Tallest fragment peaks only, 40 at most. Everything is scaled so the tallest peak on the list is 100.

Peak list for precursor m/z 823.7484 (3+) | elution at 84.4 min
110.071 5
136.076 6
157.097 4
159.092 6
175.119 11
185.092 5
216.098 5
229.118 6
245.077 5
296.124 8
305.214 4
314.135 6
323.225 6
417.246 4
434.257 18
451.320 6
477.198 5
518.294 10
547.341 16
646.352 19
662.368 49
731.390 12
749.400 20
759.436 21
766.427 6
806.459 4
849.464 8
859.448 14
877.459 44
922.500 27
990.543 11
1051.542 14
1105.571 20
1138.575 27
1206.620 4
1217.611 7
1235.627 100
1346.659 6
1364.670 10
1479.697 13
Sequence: [+304.2071]-ELDSQLDEPSEYIQTLER
P(correct): 0.99
Formula: C100[13C]7H170N24[15N]2O40; Calculated monoisotopic mass: 2468.2243 Da; Share of listed intensity explained: 94%; Bonds covered: 16 of 17; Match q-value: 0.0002; From protein: Nuclear pore complex protein Nup98-Nup96 (Nup98, P49793); Residues: 1284-1301; Species: Rattus norvegicus; Order not shown by the fragments: L16-E17
Explained peaks:
136.076	immonium Y
157.097	internal PS-28
175.119	y1
185.092	internal PS
216.098	internal SQ
229.118	internal LD
245.077	internal DE
296.124	internal EPS-18
305.214	whole tag
314.135	internal EPS
417.246	y3
434.257	b1
477.198	internal PSEY
518.294	y4
547.341	b2
646.352	y5
662.368	b3
731.390	b4-18
749.400	b4
759.436	y6
849.464	a5
859.448	b5-18
877.459	b5
922.500	y7
990.543	b6
1051.542	y8
1105.571	b7
1138.575	y9
1217.611	y10-18
1235.627	y10
1346.659	y11-18
1364.670	y11
1479.697	y12

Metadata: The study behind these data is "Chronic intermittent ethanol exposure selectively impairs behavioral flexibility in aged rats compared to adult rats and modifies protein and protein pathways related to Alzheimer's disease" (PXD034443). Species of origin: Rattus norvegicus. Conditions of this sample: material: hippocampus; time: aged (70 weeks old at start); tmt mix: ethanol gavage and water gavage rats; fraction: 7. The digesting enzyme was trypsin. Spectrometer: Q Exactive HF.